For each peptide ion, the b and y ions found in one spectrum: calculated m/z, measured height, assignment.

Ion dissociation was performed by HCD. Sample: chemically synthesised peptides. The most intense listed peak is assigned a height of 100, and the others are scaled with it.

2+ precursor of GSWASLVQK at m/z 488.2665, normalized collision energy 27
145.06	10	b2
147.11	11	y1
275.17	12	y2
331.14	15	b3
374.24	11	y3
402.18	7	b4
416.24	42	y7 2+
459.76	3	y8 2+
487.32	11	y4
489.21	2	b5
574.36	73	y5
602.29	1	b6
645.39	100	y6
701.36	1	b7
829.42	1	b8
831.47	22	y7

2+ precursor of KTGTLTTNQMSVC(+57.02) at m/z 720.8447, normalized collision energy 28
179.05	100	y1
230.15	1	b2
278.12	35	y2
287.17	1	b3
365.15	9	y3
388.22	2	b4
409.22	1	b8 2+
473.25	7	b9 2+
496.19	3	y4
501.30	7	b5
538.77	2	b10 2+
582.29	4	b11 2+
602.35	6	b6
624.25	1	y5
631.82	1	b12 2+
703.40	3	b7
738.29	1	y6
817.44	4	b8
839.34	1	y7
940.39	1	y8
945.50	9	b9
1053.47	1	y9
1076.54	9	b10
1163.57	11	b11
1262.64	11	b12

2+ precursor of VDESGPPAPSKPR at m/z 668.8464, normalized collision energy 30
175.12	3	y1
215.10	24	b2
272.17	21	y2
344.15	9	b3
376.72	5	y7 2+
425.25	100	y8 2+
431.18	3	b4
453.76	28	y9 2+
488.20	5	b5
497.28	28	y10 2+
561.80	45	y11 2+
584.35	53	y5
619.31	20	y12 2+
655.39	10	y6
752.44	43	y7
753.34	8	b8
849.49	47	y8
906.52	31	y9
993.55	21	y10
1122.59	8	y11
1237.62	3	y12

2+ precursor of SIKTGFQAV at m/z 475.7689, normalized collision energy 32
118.09	100	y1
189.12	89	y2
201.12	48	b2
317.18	6	y3
317.68	9	b6 2+
329.22	6	b3
381.71	14	b7 2+
417.23	4	b8 2+
430.27	12	b4
464.25	2	y4
487.29	14	b5
521.27	3	y5
622.32	2	y6
634.36	54	b6
750.41	65	y7
762.41	29	b7
833.45	8	b8

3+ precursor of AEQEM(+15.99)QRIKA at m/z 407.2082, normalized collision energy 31
201.09	100	b2
218.15	81	y2
244.17	5	y4 2+
308.20	15	y5 2+
331.23	16	y3
381.72	34	y6 2+
446.24	30	y7 2+
487.34	41	y4
510.27	11	y8 2+
565.78	13	b9 2+
574.79	11	y9 2+
615.39	72	y5
762.43	45	y6
891.47	34	y7

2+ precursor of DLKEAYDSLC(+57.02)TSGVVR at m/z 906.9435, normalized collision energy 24
175.12	41	y1
229.12	9	b2
274.19	14	y2
357.21	16	b3
430.28	10	y4
486.26	54	b4
517.31	10	y5
557.29	44	b5
618.36	12	y6
720.36	25	b6
778.39	35	y7
792.89	100	y14 2+
835.38	36	b7
849.43	68	y15 2+
891.47	16	y8
922.42	8	b8
978.50	66	y9
1035.50	11	b9
1093.53	66	y10
1256.59	62	y11
1327.63	69	y12
1456.67	67	y13
1539.70	6	b14

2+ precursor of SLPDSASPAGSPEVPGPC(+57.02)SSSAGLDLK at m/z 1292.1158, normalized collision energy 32
147.11	2	y1
201.12	1	b2
260.20	8	y2
298.18	1	b3
375.22	3	y3
545.33	5	y5
571.27	3	b6
616.37	3	y6
644.81	3	y13 2+
658.30	4	b7
703.40	4	y7
790.43	4	y8
807.40	2	y16 2+
826.39	2	b9
877.46	3	y9
883.42	2	b10
963.47	7	y20 2+
970.45	6	b11
1006.98	3	y21 2+
1067.50	2	b12
1134.55	8	y11
1191.57	6	y12
1192.06	8	y25 2+
1196.54	2	b13
1288.62	100	y13
1295.61	4	b14
1387.69	7	y14
1516.73	1	y15
1613.78	19	y16
1700.82	2	y17
1757.84	3	y18
1925.93	7	y20

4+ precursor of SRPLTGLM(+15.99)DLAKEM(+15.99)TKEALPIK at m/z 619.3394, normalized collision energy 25
147.11	90	y1
244.14	37	b2
357.25	19	y3
363.22	36	b7 2+
436.74	49	b8 2+
454.28	13	b4
494.25	47	b9 2+
496.62	43	y13 3+
550.79	36	b10 2+
555.32	31	b5
583.98	64	y15 3+
588.32	32	y10 2+
602.31	27	b16 3+
612.35	85	b6
652.37	21	y11 2+
670.41	31	y6
687.89	99	y12 2+
706.70	64	b19 3+
714.88	21	b13 2+
725.43	65	b7
739.05	29	b20 3+
744.41	73	y20 3+
776.75	97	b21 3+
801.94	100	y14 2+
875.46	57	y15 2+
987.49	24	b9

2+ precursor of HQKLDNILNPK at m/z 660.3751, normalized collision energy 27
147.11	9	y1
244.17	99	y2
266.12	91	b2
358.21	27	y3
394.22	11	b3
471.29	10	y4
538.80	11	b9 2+
587.32	6	b10 2+
591.85	39	y10 2+
622.33	14	b5
698.42	13	y6
736.37	6	b6
813.45	14	y7
849.46	9	b7
926.53	31	y8
962.54	25	b8
1054.63	100	y9
1076.58	57	b9

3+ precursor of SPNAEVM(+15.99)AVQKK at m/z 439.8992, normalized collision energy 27
147.11	18	y1
185.09	24	b2
251.67	5	y4 2+
275.21	10	y2
287.19	5	y5 2+
299.14	5	b3
360.71	19	y6 2+
370.17	6	b4
403.27	11	y3
410.24	11	y7 2+
474.76	13	y8 2+
499.21	14	b5
502.33	15	y4
510.28	42	y9 2+
567.30	100	y10 2+
573.37	39	y5
598.28	20	b6
615.83	41	y11 2+
720.41	13	y6
816.36	4	b8
819.48	9	y7
948.52	5	y8

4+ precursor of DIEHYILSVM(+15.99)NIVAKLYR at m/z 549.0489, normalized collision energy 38
175.12	28	y1
451.27	23	y3
495.22	44	b4
562.32	21	y9 2+
579.36	33	y4
650.40	63	y5
655.37	16	y11 2+
658.28	49	b5
749.47	100	y6
771.37	30	b6
862.55	32	y7
976.59	33	y8

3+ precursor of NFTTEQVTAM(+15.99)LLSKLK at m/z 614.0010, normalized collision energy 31
147.11	35	y1
260.20	17	y2
262.12	49	b2
475.32	21	y4
688.89	15	y12 2+
701.49	20	y6
739.42	52	y13 2+
789.94	100	y14 2+
848.53	16	y7
919.56	34	y8
1020.61	73	y9
1119.68	15	y10

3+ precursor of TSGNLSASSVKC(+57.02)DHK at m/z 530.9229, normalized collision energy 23
147.11	2	y1
189.09	27	b2
246.11	1	b3
284.17	8	y2
360.15	3	b4
437.22	1	y7 2+
473.24	3	b5
480.73	1	y8 2+
516.25	4	y9 2+
559.23	1	y4
559.77	24	y10 2+
560.27	12	b6
616.31	11	y11 2+
631.30	1	b7
654.30	6	b13 2+
673.33	9	y12 2+
687.32	1	y5
701.84	100	y13 2+
718.34	1	b8
722.83	1	b14 2+
745.36	26	y14 2+
1118.53	1	y10

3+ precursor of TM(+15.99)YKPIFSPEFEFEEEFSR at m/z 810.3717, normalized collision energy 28
175.12	28	y1
249.09	30	b2
262.15	15	y2
409.22	21	y3
412.15	10	b3
492.75	10	b8 2+
538.26	26	y4
540.25	9	b4
541.27	13	b9 2+
605.79	23	b10 2+
667.30	56	y5
679.33	10	b11 2+
723.31	68	y11 2+
743.85	18	b12 2+
750.39	18	b6
766.83	11	y12 2+
796.35	83	y6
943.42	100	y7
945.43	15	y15 2+
984.49	54	b8
1072.46	52	y8
1210.58	27	b10
1219.53	44	y9
1348.57	16	y10
1445.62	16	y11